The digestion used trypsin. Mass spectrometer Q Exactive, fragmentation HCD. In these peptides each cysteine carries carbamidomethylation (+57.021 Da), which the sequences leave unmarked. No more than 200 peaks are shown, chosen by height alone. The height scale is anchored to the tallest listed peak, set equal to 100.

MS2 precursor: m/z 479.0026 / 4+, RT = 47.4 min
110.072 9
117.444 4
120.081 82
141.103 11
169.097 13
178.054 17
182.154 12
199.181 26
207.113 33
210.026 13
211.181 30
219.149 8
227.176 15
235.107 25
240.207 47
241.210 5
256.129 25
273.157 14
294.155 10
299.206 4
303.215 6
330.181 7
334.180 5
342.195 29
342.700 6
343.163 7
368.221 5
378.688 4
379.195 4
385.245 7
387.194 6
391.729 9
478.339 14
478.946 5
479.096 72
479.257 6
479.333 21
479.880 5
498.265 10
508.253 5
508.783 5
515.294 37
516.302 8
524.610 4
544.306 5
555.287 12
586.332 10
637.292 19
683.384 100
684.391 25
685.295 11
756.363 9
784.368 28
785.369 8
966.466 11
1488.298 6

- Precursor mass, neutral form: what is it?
  1911.981 Da, i.e. (m/z − 1.00728) × 4.

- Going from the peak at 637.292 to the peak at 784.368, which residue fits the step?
  The difference is 147.076, which corresponds to phenylalanine (F), residue mass 147.068.

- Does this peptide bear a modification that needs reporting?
  No modifications to list.

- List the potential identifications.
  VGHVDEFLSFVPAPDRK, probability 0.99

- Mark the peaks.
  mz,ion
110.072,imm H
120.081,imm F
141.103,internal PA-CO
169.097,internal PA
207.113,internal SF-CO
235.107,internal SF
294.155,b3
303.215,y2
342.195,y6++
342.700,y6++ isotope
391.729,y7++
498.265,y4-NH3
508.253,b5
508.783,y9++
515.294,y4
516.302,y4 isotope
586.332,y5
637.292,b6
683.384,y6
684.391,y6 isotope
756.363,a7
784.368,b7
785.369,b7 isotope
966.466,b9-H2O

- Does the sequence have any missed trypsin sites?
  Total missed: 1 (after R16).